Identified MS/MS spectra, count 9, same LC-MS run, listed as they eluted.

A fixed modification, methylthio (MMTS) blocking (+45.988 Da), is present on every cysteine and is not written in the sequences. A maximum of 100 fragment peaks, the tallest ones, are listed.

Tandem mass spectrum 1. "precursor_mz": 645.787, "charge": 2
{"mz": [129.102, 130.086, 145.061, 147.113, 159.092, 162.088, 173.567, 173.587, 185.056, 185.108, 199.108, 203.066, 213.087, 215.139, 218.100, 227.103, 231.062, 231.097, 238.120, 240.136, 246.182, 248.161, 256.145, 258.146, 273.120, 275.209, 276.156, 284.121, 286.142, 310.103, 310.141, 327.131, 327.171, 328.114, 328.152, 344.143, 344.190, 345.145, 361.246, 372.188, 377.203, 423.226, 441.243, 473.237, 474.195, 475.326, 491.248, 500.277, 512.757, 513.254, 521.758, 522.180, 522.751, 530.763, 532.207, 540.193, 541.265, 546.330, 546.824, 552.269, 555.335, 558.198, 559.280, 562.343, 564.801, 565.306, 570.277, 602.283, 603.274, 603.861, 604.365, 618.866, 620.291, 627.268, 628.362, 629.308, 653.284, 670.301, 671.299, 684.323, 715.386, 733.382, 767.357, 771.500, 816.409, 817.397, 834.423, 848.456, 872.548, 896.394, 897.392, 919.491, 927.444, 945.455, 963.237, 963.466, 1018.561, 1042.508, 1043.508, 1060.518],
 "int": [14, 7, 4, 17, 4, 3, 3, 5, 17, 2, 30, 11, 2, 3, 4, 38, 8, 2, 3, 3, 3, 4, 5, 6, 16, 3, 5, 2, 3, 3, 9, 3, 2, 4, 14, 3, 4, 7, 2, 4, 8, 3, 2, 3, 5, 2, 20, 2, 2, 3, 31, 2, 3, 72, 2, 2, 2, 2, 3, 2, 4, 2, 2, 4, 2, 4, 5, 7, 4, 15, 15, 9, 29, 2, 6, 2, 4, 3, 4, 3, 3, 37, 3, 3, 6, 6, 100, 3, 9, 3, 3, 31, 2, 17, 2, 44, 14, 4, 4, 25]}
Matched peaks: y7 at 834.423, y9++ at 530.763, y8 at 963.466, PE internal at 227.103, y6 at 733.382, y9-H2O++ at 521.758, PE-CO internal at 199.108, y5 at 620.291, y9 at 1060.518, y4 at 491.248, y8-H2O at 945.455, y1 at 147.113, y1-H2O at 129.102, PET internal at 328.152, a2 at 203.066, PET-H2O internal at 310.141, y3 at 377.203, b2 at 231.062, y5-H2O at 602.283, y1-NH3 at 130.086, y7-H2O at 816.409, y7-NH3 at 817.397, y2-H2O at 258.146, y2 at 276.156, PETLE internal at 570.277, b6-H2O at 653.284, y9-H2O 13C at 1043.508, b3 at 328.114, y9-H2O at 1042.508, PETLEN internal at 684.323, b3-H2O at 310.103, TL internal at 215.139, y4-H2O at 473.237, DP internal at 213.087, b5-H2O at 540.193, ET internal at 231.097
Candidate: DDPETLENTEK
Match confidence: 99%
Formula: C52H83N13O25 | Theoretical neutral mass: 1289.5623 Da

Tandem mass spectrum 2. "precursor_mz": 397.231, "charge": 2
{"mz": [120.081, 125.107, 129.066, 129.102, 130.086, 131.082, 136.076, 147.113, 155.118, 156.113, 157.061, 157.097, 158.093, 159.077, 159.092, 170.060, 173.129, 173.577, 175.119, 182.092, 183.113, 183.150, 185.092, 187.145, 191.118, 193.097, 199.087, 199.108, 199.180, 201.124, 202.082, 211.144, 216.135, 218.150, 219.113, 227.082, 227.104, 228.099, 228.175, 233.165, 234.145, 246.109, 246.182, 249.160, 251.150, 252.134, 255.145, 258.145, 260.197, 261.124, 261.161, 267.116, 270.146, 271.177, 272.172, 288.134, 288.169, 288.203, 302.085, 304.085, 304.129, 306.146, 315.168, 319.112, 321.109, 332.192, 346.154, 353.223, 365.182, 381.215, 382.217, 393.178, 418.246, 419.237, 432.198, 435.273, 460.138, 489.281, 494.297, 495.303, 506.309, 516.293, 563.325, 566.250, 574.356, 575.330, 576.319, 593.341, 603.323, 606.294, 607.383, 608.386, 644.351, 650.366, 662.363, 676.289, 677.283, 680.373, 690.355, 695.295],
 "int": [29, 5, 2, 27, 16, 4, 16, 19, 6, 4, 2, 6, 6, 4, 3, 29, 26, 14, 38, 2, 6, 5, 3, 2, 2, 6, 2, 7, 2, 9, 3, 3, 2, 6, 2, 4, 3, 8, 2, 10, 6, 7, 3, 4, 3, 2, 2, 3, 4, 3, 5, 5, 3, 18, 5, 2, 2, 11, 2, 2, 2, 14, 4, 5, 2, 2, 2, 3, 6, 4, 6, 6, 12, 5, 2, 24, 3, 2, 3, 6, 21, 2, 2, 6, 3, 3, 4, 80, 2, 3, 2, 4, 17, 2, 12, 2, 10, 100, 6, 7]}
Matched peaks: y6 at 680.373, y5 at 593.341, y1 at 175.119, imm F at 120.081, a2 at 173.129, y3 at 435.273, y4 at 506.309, y2-NH3 at 271.177, SAF internal at 306.146, y3-NH3 at 418.246, y6-H2O at 662.363, y2 at 288.203, FI-CO internal at 233.165, b2 at 201.124, SSA-H2O internal at 228.099, SSA internal at 246.109, y1-NH3 at 158.093, SSAF internal at 393.178, b2-H2O at 183.113, FI internal at 261.161, y5-NH3 at 576.319, SA-CO internal at 131.082, SA internal at 159.077, y5-H2O at 575.330, b3-H2O at 270.146, SAF-H2O internal at 288.134, y5-H2O++ at 288.169, y4-NH3 at 489.281, AF internal at 219.113, AF-CO internal at 191.118
Candidate: LSSAFIR
Match confidence: 99%
Formula: C36H60N10O10 | Theoretical neutral mass: 792.4494 Da

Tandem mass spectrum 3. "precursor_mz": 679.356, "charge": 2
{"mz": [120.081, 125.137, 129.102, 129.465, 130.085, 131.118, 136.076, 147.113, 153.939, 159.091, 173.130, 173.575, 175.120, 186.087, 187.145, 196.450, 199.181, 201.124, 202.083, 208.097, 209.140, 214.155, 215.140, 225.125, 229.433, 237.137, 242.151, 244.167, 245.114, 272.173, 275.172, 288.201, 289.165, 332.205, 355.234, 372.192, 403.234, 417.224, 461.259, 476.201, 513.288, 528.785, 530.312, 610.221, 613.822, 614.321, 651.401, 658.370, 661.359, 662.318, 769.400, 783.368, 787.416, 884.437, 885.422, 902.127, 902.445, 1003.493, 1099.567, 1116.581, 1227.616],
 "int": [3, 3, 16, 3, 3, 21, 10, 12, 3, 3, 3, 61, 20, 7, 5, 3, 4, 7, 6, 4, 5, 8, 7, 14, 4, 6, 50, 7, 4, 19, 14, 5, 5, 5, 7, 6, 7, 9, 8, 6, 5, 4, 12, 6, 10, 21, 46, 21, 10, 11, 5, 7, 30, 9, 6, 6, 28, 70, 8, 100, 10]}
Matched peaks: y9 at 1116.581, y8 at 1003.493, b2 at 242.151, y6 at 787.416, y7 at 902.445, y5 at 658.370, y1 at 175.120, b2-NH3 at 225.125, y4 at 530.312, y10-NH3 at 1227.616, y10-H2O++ at 613.822, y7-H2O at 884.437, y3 at 417.224, a2 at 214.155, b3 at 355.234, LT internal at 215.140, y7-NH3 at 885.422, y2 at 289.165, LT-CO internal at 187.145, y6-H2O at 769.400, y4-NH3 at 513.288
Candidate: LQLTDEQLQNR
Match confidence: 99%
Formula: C56H96N18O21 | Theoretical neutral mass: 1356.6997 Da

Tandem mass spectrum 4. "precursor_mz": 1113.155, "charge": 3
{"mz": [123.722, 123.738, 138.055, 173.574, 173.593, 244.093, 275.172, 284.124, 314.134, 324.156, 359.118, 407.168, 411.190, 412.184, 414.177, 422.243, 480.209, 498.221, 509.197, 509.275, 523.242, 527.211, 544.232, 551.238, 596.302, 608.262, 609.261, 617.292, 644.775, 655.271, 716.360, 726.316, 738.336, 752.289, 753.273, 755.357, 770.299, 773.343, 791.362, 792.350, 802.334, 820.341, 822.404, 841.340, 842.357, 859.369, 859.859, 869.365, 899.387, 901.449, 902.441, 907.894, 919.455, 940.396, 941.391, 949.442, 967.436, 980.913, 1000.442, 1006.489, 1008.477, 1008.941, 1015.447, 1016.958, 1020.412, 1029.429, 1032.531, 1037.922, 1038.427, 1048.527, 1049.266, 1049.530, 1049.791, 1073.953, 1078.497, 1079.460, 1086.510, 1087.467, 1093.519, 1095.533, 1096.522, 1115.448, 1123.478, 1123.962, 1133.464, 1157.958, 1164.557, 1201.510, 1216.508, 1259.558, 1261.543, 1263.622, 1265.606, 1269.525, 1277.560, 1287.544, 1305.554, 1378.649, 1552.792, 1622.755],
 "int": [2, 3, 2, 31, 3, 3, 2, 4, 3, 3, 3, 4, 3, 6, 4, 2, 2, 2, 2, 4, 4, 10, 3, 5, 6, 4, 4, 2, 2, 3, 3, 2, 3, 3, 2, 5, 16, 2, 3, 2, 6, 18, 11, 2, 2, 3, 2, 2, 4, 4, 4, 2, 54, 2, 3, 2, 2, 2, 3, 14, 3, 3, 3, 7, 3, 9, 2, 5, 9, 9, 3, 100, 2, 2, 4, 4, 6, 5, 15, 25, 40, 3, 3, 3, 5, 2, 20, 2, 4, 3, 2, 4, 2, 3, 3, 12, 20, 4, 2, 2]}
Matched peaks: y8 at 919.455, b12 at 1305.554, y11 at 1164.557, b7 at 820.341, y10 at 1093.519, y9 at 1006.489, b12-H2O at 1287.544, y7 at 822.404, PGEQD internal at 527.211, b19-NH3++ at 1029.429, b19++ 13C at 1038.427, y19++ at 1016.958, b7-H2O at 802.334, y5 at 596.302, PGEQ internal at 412.184, b20++ at 1087.467, b19++ at 1037.922, b10 at 1133.464, b4 at 551.238, b3 at 414.177, y12 at 1263.622, y13 at 1378.649, y4 at 509.275, a4 at 523.242, HGPD internal at 407.168, b11-H2O at 1216.508, PGE internal at 284.124, y8-NH3 at 902.441, b8-H2O at 899.387, b5 at 608.262, y8-H2O at 901.449, PGEQDQ internal at 655.271, b10-H2O at 1115.448, y24++ at 1259.558, b9-H2O at 1000.442, a12 at 1277.560, DPT internal at 314.134, PPE internal at 324.156, PDPT internal at 411.190, DQD internal at 359.118, y3 at 422.243, b22-NH3++ at 1157.958, b23-NH3++ at 1201.510, PPESS internal at 498.221, a7 at 792.350, y2 at 275.172
Candidate: EFHHGPDPTDTAPGEQDQDVASSPPESSFQK
Match confidence: 99%
Formula: C142H205N39O55 | Theoretical neutral mass: 3336.4443 Da

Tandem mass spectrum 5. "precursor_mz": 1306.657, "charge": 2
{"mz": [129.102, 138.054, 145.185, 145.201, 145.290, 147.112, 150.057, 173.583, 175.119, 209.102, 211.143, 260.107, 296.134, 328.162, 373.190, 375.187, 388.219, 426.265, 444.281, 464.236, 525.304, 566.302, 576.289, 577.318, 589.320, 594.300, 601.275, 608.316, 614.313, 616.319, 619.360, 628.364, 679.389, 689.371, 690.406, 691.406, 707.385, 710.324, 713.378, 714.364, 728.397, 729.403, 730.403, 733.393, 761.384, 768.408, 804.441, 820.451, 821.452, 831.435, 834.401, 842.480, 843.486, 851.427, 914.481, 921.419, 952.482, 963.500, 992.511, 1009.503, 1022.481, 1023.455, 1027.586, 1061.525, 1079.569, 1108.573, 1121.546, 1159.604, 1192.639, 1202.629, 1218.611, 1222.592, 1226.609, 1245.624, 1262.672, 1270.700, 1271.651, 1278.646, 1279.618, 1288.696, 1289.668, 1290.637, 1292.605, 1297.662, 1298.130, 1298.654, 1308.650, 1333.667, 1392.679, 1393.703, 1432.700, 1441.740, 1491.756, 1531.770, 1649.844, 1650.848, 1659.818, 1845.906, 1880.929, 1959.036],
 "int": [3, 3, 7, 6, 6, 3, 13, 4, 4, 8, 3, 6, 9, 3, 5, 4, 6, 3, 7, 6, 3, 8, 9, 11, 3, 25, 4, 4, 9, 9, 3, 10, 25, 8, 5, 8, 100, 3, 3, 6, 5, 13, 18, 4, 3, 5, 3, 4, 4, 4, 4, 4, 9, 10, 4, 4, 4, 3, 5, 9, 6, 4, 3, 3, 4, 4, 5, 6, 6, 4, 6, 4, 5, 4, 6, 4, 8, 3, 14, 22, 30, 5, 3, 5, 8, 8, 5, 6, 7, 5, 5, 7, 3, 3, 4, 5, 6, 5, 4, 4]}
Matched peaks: y13 at 1279.618, y6 at 628.364, b3 at 296.134, b2 at 209.102, precursor-NH3++ at 1298.130, y4 at 444.281, y14 at 1392.679, y10 at 1022.481, precursor-H2O++ at 1297.662, y17 13C at 1650.848, b11 at 1121.546, b7 at 733.393, y8 at 834.401, y24++ at 1202.629, y9 at 921.419, y12 at 1222.592, y17 at 1649.844, y1-H2O at 129.102, y1 at 147.112, b15 at 1491.756, b9 at 963.500, b6 at 619.360, y4-H2O at 426.265
Candidate: AHSPILNTEGTVIGTVTSGCPSPSLK
Match confidence: 99%
Formula: C111H186N30O38S2 | Theoretical neutral mass: 2611.2986 Da

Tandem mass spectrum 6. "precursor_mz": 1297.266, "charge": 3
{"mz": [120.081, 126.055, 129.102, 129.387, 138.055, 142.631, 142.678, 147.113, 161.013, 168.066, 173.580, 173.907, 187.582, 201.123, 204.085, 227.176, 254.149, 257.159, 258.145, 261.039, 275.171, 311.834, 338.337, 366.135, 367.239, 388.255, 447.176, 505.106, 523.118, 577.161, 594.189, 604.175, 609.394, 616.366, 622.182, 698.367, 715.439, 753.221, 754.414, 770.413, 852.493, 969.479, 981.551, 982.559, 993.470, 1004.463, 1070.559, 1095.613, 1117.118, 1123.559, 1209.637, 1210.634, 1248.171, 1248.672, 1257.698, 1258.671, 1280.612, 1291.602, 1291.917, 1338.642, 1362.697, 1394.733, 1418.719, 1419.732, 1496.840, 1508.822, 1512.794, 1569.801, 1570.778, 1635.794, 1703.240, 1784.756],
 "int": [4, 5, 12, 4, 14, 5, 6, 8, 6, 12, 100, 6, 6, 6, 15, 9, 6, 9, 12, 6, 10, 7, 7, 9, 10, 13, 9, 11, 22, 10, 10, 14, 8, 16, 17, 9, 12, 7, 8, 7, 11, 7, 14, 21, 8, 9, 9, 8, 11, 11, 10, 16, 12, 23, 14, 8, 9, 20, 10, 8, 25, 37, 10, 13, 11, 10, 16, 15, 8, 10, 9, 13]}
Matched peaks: y12 at 1394.733, b4 at 523.118, precursor-NH3+++ at 1291.602, b5 at 622.182, y5 at 616.366, y8 at 981.551, b5-H2O at 604.175, y3 at 388.255, y6 at 715.439, y2-NH3 at 258.145, y1-H2O at 129.102, b4-H2O at 505.106, y7 at 852.493, a5 at 594.189, y2 at 275.171, y10 at 1209.637, y25++ at 1418.719, y2-H2O at 257.159, y1 at 147.113, y13++ at 754.414, b6 at 753.221, b2-H2O at 261.039
Candidate: ECEDVMDWINDKEAIVTSEELGQDLEHVEVLQK
Match confidence: 90%
Formula: C165H261N41O61S3 | Theoretical neutral mass: 3888.7744 Da

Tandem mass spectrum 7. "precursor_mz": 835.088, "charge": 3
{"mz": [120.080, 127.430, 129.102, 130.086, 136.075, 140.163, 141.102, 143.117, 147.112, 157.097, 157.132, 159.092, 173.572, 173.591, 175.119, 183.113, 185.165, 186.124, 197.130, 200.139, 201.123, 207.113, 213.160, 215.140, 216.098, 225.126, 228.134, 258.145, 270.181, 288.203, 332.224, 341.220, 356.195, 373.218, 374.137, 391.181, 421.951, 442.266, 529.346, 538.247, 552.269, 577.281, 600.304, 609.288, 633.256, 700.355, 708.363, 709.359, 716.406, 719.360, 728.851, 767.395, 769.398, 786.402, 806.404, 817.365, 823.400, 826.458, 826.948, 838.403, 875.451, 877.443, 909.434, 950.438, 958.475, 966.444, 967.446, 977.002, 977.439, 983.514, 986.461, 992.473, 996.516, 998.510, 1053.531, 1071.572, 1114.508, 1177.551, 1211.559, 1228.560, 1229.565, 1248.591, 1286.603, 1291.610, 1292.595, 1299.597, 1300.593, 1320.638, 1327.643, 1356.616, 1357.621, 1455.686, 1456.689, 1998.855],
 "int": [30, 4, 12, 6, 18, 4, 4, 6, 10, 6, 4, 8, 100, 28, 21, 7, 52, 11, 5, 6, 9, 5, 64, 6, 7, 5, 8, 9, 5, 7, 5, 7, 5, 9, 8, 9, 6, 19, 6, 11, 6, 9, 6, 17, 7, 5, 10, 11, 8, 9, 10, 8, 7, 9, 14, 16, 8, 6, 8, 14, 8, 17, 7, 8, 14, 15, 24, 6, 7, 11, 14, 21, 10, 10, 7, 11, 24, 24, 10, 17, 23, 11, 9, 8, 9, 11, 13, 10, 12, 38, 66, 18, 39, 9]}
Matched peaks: y10 at 1177.551, y1 at 175.119, y8 at 992.473, y7 at 877.443, b10 at 958.475, y6 at 806.404, y11 at 1248.591, b8-NH3 at 769.398, y2 at 288.203, b11-H2O at 1053.531, y4 at 529.346
Candidate: ATMNLALAGDILAAGQDAQCQLLR
Match confidence: 90%
Formula: C104H179N31O34S3 | Theoretical neutral mass: 2502.2393 Da

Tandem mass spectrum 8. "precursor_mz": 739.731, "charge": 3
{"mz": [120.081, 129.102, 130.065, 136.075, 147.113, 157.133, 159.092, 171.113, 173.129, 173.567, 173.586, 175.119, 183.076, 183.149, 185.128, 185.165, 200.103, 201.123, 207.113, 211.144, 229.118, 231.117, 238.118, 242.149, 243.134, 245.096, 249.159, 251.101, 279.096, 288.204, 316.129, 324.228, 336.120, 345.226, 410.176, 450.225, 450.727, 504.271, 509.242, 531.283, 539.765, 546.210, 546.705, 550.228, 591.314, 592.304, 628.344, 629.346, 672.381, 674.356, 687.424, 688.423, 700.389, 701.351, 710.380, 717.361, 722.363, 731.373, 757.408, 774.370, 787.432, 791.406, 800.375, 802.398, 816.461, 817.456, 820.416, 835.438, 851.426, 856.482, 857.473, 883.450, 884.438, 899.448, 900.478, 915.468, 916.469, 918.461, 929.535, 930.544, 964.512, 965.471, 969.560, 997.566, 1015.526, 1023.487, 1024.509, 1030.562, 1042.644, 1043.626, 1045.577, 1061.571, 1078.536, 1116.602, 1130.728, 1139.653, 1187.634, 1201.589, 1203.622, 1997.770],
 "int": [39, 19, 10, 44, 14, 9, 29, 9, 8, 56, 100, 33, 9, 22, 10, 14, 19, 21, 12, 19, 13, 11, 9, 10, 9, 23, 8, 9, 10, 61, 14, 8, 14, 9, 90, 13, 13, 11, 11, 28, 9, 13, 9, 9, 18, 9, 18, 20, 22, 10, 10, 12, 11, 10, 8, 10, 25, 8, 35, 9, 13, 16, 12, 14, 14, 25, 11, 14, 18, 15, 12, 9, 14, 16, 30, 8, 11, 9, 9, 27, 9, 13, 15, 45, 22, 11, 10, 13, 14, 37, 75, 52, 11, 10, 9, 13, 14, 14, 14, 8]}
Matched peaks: y2 at 288.204, y9 at 1061.571, y9-CH4SO at 997.566, y1 at 175.119, imm W at 159.092, y9++ at 531.283, b2 at 200.103, y7 at 851.426, y5 at 591.314, b7 at 802.398, b8-NH3 at 884.438, y11 at 1203.622, y7-CH4SO at 787.432, y4 at 504.271, b6 at 701.351, b8-H2O at 883.450, y8 at 964.512, b2-NH3 at 183.076
Candidate: AQMALWTVLAAPLLM[+15.9949]STDLR
Match confidence: 99%
Formula: C99H165N25O28S2 | Theoretical neutral mass: 2216.1697 Da

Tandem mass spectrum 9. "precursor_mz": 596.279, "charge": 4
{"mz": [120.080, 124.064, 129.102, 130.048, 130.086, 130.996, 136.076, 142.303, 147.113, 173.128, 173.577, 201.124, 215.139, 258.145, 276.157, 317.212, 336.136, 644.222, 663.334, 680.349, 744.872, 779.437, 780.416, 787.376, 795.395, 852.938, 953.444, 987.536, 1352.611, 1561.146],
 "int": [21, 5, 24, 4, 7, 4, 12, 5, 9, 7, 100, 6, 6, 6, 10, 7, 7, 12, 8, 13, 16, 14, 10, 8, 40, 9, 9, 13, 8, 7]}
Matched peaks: y14++ at 795.395, y1-H2O at 129.102, imm F at 120.080, y13++ at 744.872, y7 at 779.437, y12++ at 680.349, y9 at 987.536, y2 at 276.157, y1 at 147.113, y1-NH3 at 130.086, y2-H2O at 258.145
Candidate: QCVDSTLTEEDKAHATAFIEK
Match confidence: 90%
Formula: C100H160N26O37S2 | Theoretical neutral mass: 2381.0879 Da

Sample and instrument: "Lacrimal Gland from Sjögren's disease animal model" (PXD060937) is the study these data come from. The sample is from Mus musculus. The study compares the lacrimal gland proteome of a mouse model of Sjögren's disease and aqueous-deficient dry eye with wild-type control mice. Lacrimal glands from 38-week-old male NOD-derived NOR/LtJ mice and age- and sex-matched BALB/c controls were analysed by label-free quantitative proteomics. Protease for the digest: trypsin. Recorded with HCD fragmentation (instrument: Orbitrap Fusion ETD).